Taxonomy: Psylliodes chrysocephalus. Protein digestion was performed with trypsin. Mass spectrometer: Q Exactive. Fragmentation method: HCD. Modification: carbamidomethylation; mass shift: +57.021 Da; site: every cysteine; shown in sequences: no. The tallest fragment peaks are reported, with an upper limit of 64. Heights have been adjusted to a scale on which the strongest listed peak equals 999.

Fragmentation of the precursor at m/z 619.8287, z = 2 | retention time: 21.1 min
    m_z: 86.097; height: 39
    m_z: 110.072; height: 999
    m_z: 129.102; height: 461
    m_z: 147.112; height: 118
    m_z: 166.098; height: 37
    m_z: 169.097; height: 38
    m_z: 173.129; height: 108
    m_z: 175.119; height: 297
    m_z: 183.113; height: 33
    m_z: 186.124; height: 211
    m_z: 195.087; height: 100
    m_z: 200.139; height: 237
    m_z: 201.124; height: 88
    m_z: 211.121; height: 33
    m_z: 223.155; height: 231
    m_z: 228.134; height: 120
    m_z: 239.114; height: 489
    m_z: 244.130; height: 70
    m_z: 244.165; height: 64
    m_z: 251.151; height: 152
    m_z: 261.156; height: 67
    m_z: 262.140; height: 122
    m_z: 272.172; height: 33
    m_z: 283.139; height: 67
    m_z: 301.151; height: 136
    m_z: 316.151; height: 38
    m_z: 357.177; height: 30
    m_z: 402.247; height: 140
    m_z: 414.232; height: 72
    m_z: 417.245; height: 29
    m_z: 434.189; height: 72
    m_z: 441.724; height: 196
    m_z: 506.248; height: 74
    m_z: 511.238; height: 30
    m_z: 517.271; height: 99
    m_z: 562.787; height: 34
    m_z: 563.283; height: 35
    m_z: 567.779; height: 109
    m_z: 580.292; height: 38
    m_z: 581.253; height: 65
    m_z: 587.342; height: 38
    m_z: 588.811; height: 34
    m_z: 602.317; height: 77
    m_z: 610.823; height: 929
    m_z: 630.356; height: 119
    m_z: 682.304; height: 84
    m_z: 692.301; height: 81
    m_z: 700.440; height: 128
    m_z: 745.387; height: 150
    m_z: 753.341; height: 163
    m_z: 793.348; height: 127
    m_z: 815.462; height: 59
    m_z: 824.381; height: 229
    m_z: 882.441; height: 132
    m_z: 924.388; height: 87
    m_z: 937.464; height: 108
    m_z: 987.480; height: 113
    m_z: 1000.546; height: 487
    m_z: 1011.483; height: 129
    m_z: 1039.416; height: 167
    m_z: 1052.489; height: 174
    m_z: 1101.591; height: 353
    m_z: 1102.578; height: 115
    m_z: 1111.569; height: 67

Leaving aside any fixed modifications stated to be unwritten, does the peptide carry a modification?
No, there is none to report.

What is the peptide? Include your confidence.
HTGQDLAVIER 99%

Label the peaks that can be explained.
Imm-L/I at 86.10, Imm-H at 110.07, y1 at 175.12, a2 at 211.12, b2 at 239.11, y3 at 417.25, precursor-H2O²⁺ at 610.82, y6 at 700.44, y7 at 815.46, y9 at 1000.55, y10 at 1101.59
Likely co-fragmented peptide: NLEHDLDNIR/2 at m/z 619.81, with b2 at 228.13, b3 at 357.18, y3 at 402.25, y4 at 517.27, y5 at 630.36, y6 at 745.39, y7 at 882.44, y8 at 1011.48